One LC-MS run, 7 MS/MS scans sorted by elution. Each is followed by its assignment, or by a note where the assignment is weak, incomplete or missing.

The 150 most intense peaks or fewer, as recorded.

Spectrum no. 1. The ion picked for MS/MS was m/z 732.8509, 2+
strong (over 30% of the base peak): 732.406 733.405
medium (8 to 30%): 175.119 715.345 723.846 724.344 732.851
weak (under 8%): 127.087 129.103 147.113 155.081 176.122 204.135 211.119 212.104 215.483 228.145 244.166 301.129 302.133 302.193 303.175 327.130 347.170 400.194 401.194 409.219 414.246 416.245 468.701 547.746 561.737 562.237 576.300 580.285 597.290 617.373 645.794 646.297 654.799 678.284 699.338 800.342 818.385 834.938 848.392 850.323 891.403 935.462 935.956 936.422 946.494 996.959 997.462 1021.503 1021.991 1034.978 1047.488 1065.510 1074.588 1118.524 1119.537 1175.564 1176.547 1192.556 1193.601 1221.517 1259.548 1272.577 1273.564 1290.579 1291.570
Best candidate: GR[+14.0157]GDYDGIGGRGDR
Match confidence: tentative
Explained peaks: 723.846 p-H2O²⁺ | 724.344 p-H2O²⁺ 13C | 175.119 y1 | 732.851 p²⁺ | 678.284 b6 | 645.794 b13²⁺ | 646.297 b13²⁺ 13C | 400.194 b4 | 1290.579 b13 | 1272.577 b13-H2O | 1273.564 b13-NH3 | 176.122 y1 13C | 1047.488 y10-H2O | 1065.510 y10 | 211.119 b2-NH3 | 228.145 b2 | 1118.524 b11 | 347.170 y3 | 401.194 b4 13C | 1175.564 b12 | 848.392 b8

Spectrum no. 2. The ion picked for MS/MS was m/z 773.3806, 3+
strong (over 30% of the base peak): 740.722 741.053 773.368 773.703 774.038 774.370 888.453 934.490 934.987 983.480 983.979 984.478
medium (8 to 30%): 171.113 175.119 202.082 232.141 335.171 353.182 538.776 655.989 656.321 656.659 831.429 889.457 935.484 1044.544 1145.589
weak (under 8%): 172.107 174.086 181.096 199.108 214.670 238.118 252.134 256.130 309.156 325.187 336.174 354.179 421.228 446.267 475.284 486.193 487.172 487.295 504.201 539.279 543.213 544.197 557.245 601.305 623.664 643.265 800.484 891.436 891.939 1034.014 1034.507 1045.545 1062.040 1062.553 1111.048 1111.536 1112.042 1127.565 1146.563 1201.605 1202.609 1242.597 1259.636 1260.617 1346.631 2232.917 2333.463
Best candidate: PGPTPSGTNVGSSGRS[+79.9663]PSKAVAAR
Match confidence: tentative
Other contenders: PGPTPSGTNVGSSGRSPS[+79.9663]KAVAAR (speculative); PGPTPSGTNVGSS[+79.9663]GRSPSKAVAAR (speculative); PGPTPSGTNVGS[+79.9663]SGRSPSKAVAAR (speculative)
Same sequence; the site is what is uncertain.
Explained peaks for the first candidate: 983.979 y20²⁺ 13C | 983.480 y20²⁺ | 741.053 p-H3PO4³⁺ 13C | 934.987 y20-H3PO4²⁺ 13C | 934.490 y20-H3PO4²⁺ | 740.722 p-H3PO4³⁺ | 984.478 y20²⁺ 13C2 | 335.171 b4-H2O | 935.484 y20-H3PO4²⁺ 13C2 | 353.182 b4 | 175.119 y1 | 1034.014 y21²⁺ | 1034.507 y21²⁺ 13C | 256.130 int GPT | 238.118 int GPT-H2O | 1111.048 y23²⁺ | 325.187 a4 | 336.174 b4-H2O 13C | 891.939 y18²⁺ 13C | 252.134 b3 | 891.436 y18²⁺ | 487.295 y5

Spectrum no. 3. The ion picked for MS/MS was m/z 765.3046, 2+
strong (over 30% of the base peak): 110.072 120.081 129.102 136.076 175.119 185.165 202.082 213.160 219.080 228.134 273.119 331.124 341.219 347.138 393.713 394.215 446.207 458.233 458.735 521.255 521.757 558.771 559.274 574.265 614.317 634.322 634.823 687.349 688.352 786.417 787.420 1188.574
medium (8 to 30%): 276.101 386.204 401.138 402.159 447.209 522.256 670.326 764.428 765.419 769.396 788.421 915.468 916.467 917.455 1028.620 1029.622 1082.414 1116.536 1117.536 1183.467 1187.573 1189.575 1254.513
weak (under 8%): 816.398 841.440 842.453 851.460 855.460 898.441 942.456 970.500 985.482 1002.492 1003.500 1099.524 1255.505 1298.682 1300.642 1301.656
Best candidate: SGMATCE[-18.0106]M[+15.9949]CGMVGVR
Match confidence: speculative
Other contenders: SGMATCE[-18.0106]MCGM[+15.9949]VGVR (speculative)
Same sequence; the site is what is uncertain.
Explained peaks for the first candidate: 347.138 b4 | 175.119 y1 | 276.101 b3 | 1183.467 y11 | 1254.513 y12 | 1082.414 y10

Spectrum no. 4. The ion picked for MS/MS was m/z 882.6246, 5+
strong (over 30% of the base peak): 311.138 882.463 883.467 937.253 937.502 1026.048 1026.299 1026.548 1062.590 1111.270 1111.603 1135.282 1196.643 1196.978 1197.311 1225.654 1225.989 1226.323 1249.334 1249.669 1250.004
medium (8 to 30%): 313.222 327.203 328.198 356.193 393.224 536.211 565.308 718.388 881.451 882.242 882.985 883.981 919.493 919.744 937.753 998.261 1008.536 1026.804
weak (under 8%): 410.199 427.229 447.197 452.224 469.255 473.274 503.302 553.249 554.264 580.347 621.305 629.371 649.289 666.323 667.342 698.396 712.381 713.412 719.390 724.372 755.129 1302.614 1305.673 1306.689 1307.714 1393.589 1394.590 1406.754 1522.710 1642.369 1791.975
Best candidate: FAHIDGDHLTLLNVYHAFKQNHESVQWCYDNFINYR picked at isotope +1
Match confidence: good
Explained peaks: 565.308 y4 | 1393.589 y10 | 1394.590 y10 13C | 452.224 y3 | 712.381 y5 | 447.197 b8²⁺ | 724.372 b13²⁺ | 554.264 b10²⁺ | 667.342 b12²⁺ | 469.255 b4

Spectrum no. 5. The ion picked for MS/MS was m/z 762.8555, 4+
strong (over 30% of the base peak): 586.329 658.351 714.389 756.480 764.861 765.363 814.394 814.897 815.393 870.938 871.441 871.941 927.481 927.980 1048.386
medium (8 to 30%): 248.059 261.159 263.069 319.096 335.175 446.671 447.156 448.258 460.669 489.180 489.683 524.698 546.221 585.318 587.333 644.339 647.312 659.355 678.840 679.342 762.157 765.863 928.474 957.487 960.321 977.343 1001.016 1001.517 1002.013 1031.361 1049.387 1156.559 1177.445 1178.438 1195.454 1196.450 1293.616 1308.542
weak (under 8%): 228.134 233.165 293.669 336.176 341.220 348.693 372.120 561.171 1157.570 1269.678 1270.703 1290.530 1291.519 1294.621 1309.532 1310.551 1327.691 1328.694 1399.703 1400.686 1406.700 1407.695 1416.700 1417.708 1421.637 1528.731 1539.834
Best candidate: QM[+15.9949]EVCE[-18.0106]VCGAFLIVGDAQSRVDDHLMGK
Match confidence: speculative
Other contenders: QM[+15.9949]E[-18.0106]VCEVCGAFLIVGDAQSRVDDHLMGK (speculative)
Same sequence; the site is what is uncertain.
Explained peaks for the first candidate: 814.394 y15²⁺ | 870.938 y16²⁺ | 764.861 y14²⁺ | 814.897 y15²⁺ 13C | 871.441 y16²⁺ 13C | 765.363 y14²⁺ 13C | 927.481 y17²⁺ | 927.980 y17²⁺ 13C | 1048.386 b10 | 871.941 y16²⁺ 13C2 | 815.393 y15²⁺ 13C2 | 1001.016 y18²⁺ | 1001.517 y18²⁺ 13C | 335.175 y3 | 765.863 y14²⁺ 13C2 | 585.318 y5 | 928.474 y17²⁺ 13C2 | 977.343 b9 | 1195.454 b11 | 1031.361 b10-NH3 | 678.840 y12²⁺ | 960.321 b9-NH3 | 1049.387 b10 13C | 679.342 y12²⁺ 13C | 1002.013 y18²⁺ 13C2 | 1196.450 b11 13C | 1177.445 b11-H2O | 1308.542 b12 | 448.258 y4 | 261.159 int FL | 233.165 int FL-CO | 1290.530 b12-H2O | 1528.731 y14 | 336.176 y3 13C | 1421.637 b13

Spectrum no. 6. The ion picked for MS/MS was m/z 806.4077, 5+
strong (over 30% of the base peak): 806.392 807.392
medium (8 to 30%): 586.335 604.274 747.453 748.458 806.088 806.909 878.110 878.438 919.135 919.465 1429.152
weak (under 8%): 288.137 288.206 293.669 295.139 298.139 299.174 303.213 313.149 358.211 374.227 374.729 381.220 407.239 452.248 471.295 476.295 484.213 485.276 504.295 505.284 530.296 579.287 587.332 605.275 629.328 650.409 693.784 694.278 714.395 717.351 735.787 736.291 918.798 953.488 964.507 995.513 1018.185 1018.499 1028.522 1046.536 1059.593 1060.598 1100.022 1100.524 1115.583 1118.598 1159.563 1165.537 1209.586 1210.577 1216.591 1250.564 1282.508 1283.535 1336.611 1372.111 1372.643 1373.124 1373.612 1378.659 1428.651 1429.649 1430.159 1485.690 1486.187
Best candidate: unknown

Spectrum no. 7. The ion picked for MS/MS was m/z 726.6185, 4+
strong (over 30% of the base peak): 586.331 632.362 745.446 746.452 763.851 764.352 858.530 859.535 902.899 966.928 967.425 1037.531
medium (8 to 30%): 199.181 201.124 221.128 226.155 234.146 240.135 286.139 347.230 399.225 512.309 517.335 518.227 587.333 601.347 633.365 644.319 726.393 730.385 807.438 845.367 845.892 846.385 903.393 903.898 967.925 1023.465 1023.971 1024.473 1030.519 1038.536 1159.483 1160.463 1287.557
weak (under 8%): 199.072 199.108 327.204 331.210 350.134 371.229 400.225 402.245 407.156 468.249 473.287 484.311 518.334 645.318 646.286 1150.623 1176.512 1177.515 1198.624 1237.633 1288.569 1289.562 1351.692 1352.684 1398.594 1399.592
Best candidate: KPTWM[+15.9949]CPVCD[-18.0106]KPAAYDQLIIDGLLSK
Match confidence: fair
Other contenders: KPTWMCP[+15.9949]VCD[-18.0106]KPAAYDQLIIDGLLSK (speculative); KPT[-18.0106]WM[+15.9949]CPVCDKPAAYDQLIIDGLLSK (speculative)
Same sequence; the site is what is uncertain.
Explained peaks for the first candidate: 745.446 y7 | 858.530 y8 | 632.362 y6 | 967.425 b17²⁺ 13C | 966.928 b17²⁺ | 763.851 b14²⁺ | 746.452 y7 13C | 902.899 b16²⁺ | 764.352 b14²⁺ 13C | 859.535 y8 13C | 903.393 b16²⁺ 13C | 517.335 y5 | 967.925 b17²⁺ 13C2 | 903.898 b16²⁺ 13C2 | 1023.465 b18²⁺ | 1023.971 b18²⁺ 13C | 286.139 int IDG | 234.146 y2 | 399.225 int IIDG | 1024.473 b18²⁺ 13C2 | 347.230 y3 | 633.365 y6 13C | 1159.483 b10 | 226.155 b2 | 240.135 int PAA | 518.227 int PAAYD | 201.124 int LS | 518.334 y5 13C | 646.286 int PAAYDQ | 199.108 int PT | 371.229 int GLLS | 327.204 b3 | 407.156 int YDQ | 350.134 int AYD | 400.225 int IIDG 13C

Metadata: The sample is from Mus musculus. Sample conditions: material: nuclear extract; extract: GFP-trap immunoprecipitate. enzyme=trypsin. Fragmentation by HCD; spectra measured on Q Exactive HF-X.